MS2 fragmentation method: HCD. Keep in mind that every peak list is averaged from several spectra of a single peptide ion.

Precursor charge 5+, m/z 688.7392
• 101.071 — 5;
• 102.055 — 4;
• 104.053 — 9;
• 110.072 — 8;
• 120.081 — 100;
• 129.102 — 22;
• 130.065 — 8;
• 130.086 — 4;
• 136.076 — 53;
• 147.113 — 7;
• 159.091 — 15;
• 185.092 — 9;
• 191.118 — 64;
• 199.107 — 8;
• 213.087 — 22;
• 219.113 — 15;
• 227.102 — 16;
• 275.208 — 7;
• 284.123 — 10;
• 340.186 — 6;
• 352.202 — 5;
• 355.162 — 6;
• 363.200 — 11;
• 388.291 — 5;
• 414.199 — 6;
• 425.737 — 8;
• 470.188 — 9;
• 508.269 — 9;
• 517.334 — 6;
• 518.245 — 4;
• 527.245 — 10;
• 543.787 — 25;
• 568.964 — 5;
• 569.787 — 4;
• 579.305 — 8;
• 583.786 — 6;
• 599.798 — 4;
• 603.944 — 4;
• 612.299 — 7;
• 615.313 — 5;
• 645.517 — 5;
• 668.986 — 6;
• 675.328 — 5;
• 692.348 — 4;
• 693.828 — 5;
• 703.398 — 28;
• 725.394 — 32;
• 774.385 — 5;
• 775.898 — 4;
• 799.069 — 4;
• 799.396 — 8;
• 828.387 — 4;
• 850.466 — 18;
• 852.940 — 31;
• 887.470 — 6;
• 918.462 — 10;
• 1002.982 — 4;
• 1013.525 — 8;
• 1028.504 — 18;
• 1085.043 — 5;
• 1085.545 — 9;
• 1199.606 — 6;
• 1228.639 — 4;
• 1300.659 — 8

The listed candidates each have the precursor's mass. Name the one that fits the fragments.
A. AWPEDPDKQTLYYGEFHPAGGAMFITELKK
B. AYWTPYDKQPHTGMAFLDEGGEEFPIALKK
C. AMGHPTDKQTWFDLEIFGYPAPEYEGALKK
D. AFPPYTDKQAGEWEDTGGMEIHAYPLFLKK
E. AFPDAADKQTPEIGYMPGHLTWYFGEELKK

Option: E; peptide: AFPDAADKQTPEIGYMPGHLTWYFGEELKK. Matched b and y ion counts: 4 for A, 3 for B, 4 for C, 7 for D and 19 for E.

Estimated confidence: almost certain, 99%
Fragment assignments:
ion	m/z
imm. Q	101.071
imm. E	102.055
imm. M	104.053
imm. H	110.072
imm. F	120.081
y1-H2O	129.102
y1-NH3	130.086
imm. Y	136.076
y1	147.113
imm. W	159.091
int(PD-CO)	185.092
a2	191.118
int(TP)	199.107
int(PD)	213.087
b2	219.113
int(PE)	227.102
y2	275.208
int(PDA)	284.123
int(PEI)	340.186
y6++	352.202
int(PDAA)	355.162
y3	388.291
y7++	425.737
int(PDAAD)	470.188
y4	517.334
y14+++	568.964
int(PGHLTW)	692.348
y6	703.398
y12++	775.898
y20+++	799.069
y20+++ isotope	799.396
y7	850.466
y14++	852.940
y15++	918.462
y8	1013.525
y17++	1028.504
y18++	1085.043
y18++ isotope	1085.545
y9	1199.606
y10	1300.659